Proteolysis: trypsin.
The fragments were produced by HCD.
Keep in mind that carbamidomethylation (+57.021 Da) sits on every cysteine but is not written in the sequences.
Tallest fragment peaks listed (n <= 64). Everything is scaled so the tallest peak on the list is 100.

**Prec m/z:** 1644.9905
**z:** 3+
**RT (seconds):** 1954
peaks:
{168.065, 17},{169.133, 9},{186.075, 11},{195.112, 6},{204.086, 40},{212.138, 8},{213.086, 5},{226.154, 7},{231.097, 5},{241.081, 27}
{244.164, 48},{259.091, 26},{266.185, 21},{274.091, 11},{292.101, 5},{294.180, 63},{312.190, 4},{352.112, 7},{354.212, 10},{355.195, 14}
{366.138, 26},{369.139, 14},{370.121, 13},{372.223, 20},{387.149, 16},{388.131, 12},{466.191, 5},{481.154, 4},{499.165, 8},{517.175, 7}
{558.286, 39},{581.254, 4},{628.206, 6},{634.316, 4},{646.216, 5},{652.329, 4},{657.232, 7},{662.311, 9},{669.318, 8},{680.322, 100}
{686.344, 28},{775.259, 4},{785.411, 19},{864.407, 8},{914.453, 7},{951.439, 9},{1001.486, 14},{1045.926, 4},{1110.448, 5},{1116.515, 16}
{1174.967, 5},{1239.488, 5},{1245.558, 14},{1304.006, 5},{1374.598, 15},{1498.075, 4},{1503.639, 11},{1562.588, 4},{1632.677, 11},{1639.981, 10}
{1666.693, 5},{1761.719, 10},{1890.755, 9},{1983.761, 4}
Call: EEEEEEEEEEEEEEEEEEEDILS(ph)FAGKWMELQNVILS(ph)EK
P(correct): 0.25
Lower-ranked matches: something unlisted (prob. 0.75)
Measured neutral mass: 4931.950 Da
Peak assignments:
- b2-H2O, 241.081
- b2, 259.091
- b3-H2O, 370.121
- b3, 388.131
- b4-H2O, 499.165
- y5, 669.318
- b4, 517.175
- b5-H2O, 628.206
- b5, 646.216
- a2, 231.097
- b6, 775.259